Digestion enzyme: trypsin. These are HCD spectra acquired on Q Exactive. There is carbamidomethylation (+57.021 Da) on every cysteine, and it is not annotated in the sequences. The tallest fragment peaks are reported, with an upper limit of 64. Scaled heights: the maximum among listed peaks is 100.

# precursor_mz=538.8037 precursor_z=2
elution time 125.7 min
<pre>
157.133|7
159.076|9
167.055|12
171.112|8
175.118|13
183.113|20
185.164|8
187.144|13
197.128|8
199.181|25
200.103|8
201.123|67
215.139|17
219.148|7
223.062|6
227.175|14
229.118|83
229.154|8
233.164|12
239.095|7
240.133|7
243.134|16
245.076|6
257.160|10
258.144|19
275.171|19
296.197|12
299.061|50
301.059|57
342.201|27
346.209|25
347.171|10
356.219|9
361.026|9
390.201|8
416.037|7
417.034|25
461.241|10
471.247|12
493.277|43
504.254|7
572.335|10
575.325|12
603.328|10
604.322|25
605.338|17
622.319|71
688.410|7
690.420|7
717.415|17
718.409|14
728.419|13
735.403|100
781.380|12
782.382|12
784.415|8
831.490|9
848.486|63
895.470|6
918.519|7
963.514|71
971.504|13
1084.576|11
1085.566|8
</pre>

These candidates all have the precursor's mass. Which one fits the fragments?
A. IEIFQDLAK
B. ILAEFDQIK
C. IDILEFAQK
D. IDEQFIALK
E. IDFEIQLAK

The answer is C, IDILEFAQK.

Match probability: 0.99
Identified fragments:
* 275.171 = y2 +QK
* 346.209 = y3 +A
* 493.277 = y4 +F
* 622.319 = y5 +E
* 735.403 = y6 +L
* 848.486 = y7 +I
* 963.514 = y8 +D
* 229.118 = b2 +ID
* 342.201 = b3 +I
* 257.160 = y2-H2O
* 258.144 = y2-NH3
* 201.123 = a2
* 199.181 = IL-CO internal
* 200.103 = AQ internal
* 215.139 = LE-CO internal
* 227.175 = IL internal
* 243.134 = LE internal
* 347.171 = FAQ internal
* 356.219 = ILE internal
* 390.201 = LEF internal
* 461.241 = LEFA internal
* 471.247 = DILE internal